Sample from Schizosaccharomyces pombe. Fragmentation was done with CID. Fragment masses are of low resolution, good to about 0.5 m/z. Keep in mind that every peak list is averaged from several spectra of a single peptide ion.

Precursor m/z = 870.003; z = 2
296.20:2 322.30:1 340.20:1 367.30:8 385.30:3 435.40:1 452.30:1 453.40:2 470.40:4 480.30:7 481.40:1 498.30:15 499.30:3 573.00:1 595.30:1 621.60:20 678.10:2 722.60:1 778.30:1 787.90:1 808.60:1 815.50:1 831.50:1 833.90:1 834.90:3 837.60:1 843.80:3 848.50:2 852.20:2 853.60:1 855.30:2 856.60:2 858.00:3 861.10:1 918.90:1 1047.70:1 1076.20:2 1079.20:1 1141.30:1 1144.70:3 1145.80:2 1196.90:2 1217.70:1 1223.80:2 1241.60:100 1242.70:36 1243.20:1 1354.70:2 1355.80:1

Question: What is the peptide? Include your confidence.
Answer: ALSLLPPPEVSDFLIK
Probability correct: 99%

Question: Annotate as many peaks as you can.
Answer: y10 at 1144.70, y11 at 1241.60, y11++ at 621.60, y12++ at 678.10, y15++ at 834.90, b4 at 385.30, b5 at 498.30, b4-H2O at 367.30, b5-H2O at 480.30, a5 at 470.40, b5-H2O iso1 at 481.40, b5 iso1 at 499.30, y10 iso1 at 1145.80, y11 iso1 at 1242.70